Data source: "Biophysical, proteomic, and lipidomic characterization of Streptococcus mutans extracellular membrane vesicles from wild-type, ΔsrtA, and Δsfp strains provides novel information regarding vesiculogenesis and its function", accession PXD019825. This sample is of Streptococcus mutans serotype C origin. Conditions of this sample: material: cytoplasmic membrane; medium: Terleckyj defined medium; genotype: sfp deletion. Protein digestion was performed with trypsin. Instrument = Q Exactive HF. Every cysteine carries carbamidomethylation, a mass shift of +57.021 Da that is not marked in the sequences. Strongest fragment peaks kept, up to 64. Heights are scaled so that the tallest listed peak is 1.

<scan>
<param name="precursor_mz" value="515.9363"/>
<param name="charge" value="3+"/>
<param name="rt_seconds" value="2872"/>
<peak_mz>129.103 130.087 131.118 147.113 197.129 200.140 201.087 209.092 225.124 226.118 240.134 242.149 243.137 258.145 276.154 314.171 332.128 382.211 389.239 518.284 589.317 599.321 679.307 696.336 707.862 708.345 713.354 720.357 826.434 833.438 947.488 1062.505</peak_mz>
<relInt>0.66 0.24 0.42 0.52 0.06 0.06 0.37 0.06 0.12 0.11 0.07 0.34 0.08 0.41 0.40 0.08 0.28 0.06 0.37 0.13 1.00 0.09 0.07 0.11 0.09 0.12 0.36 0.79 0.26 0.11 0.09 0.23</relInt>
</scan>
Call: LQNKDNLMAELEK
Conf.: 0.99
Mods: none; Molecular formula: C65H112N18O23S; Monoisotopic mass: 1544.7868 Da; Mass error: +0.1 ppm; Share of listed intensity explained: 88%; Taxon: Streptococcus mutans; Order not shown by the fragments: L1-Q2, N3-K4
Ion assignments: 147.113 y1+, 276.154 y2+, 389.239 y3+, 518.284 y4+, 589.317 y5+, 720.357 y6+, 833.438 y7+, 947.488 y8+, 1062.505 y9+, 242.149 b2+, 599.321 b5+, 713.354 b6+, 826.434 b7+, 129.103 y1-H2O+, 130.087 y1-NH3+, 258.145 y2-H2O+, 707.862 y12-H2O++, 708.345 y12-NH3++, 225.124 b2-NH3+, 696.336 b6-NH3+, 201.087 internal-AE, 314.171 internal-AEL, 332.128 internal-MAE